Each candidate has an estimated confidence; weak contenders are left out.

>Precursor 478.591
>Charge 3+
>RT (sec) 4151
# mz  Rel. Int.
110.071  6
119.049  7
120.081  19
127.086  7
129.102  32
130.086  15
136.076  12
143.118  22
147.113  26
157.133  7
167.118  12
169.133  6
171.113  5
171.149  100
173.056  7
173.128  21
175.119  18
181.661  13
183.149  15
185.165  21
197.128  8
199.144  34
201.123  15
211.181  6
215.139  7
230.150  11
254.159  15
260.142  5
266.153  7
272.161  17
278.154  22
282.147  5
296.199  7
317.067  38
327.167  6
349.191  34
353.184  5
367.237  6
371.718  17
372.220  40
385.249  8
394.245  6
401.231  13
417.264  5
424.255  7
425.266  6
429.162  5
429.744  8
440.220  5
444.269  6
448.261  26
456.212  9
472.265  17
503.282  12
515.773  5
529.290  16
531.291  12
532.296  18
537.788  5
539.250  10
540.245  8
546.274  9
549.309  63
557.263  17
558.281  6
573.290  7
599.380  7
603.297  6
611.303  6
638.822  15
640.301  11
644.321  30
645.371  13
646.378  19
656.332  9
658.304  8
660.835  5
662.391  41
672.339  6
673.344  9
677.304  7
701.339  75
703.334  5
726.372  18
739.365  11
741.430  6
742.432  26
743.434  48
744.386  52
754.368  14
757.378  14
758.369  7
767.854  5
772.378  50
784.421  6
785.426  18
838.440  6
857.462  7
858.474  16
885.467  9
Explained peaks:
* 147.113 = y1 +K
* 278.154 = y2 +M
* 349.191 = y3 +A
* 448.261 = y4 +V
* 549.309 = y5 +T
* 662.391 = y6 +L
* 254.159 = b2 +RP
* 401.231 = b3 +F
* 472.265 = b4 +A
* 529.290 = b5 +G
* 644.321 = b6 +D
* 701.339 = b7 +G
* 772.378 = b8 +A
* 885.467 = b9 +L
* 129.102 = y1-H2O
* 130.086 = y1-NH3
* 260.142 = y2-H2O
* 531.291 = y5-H2O
* 266.153 = y5-H2O^2
* 645.371 = y6-NH3
* 754.368 = b8-H2O
* 673.344 = a7
* 744.386 = a8
* 857.462 = a9
* 272.161 = int. TVA
* 385.249 = int. ALTV
* 120.081 = immonium F
Ranking: {"RPFAGDGALTVAMK": 0.99}
Modifications: none; Intensity explained: 41%; Cleavages seen: 12 of 13; Source protein: Serine/threonine-protein kinase PknA (pknA, P9WI83); Location: 215-228; Organism: Mycobacterium tuberculosis; Neutral mass: 1432.751 Da

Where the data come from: The specimen is from Mycobacterium tuberculosis H37Rv. Proteins were subjected to digestion with trypsin. For these measurements the instrument was Orbitrap Eclipse.